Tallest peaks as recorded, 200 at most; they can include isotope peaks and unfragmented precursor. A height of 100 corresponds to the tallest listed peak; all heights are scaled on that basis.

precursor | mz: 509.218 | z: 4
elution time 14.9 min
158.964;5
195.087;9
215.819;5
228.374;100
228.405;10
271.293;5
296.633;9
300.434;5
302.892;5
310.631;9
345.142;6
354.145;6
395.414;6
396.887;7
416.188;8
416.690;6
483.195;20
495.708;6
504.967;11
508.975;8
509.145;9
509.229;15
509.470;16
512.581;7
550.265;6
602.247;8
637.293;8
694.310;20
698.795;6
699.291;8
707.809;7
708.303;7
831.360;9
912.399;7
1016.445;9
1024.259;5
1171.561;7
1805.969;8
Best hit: HGSGSGHSSSHGQHGSGSGRSS (90%)
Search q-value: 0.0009 | Residues whose order the peaks leave open: H1-G2, S3-G6, S9-H11, G12-Q13, G17-S22
Marked peaks:
y_8: 694.31
b_6: 483.20
p-NH3++++: 504.97
b_2: 195.09
y_9: 831.36
b_7++: 310.63
y_11: 1016.45
y_7: 637.29
y_9++: 416.19
b_15++: 699.29
b_13++: 602.25
y_15++: 707.81
b_20-H2O++: 912.40
y_15-H2O++: 698.80
y_9++ isotope: 416.69
b_8-H2O++: 345.14
b_8++: 354.15
y_6: 550.27

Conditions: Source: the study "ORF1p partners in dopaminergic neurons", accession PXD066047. Organisms in this study: Homo sapiens and Mus musculus. Sample details: material: differentiated dopaminergic neurons. For digestion, trypsin was used. MS2 spectra: HCD, acquired on Orbitrap Exploris 480.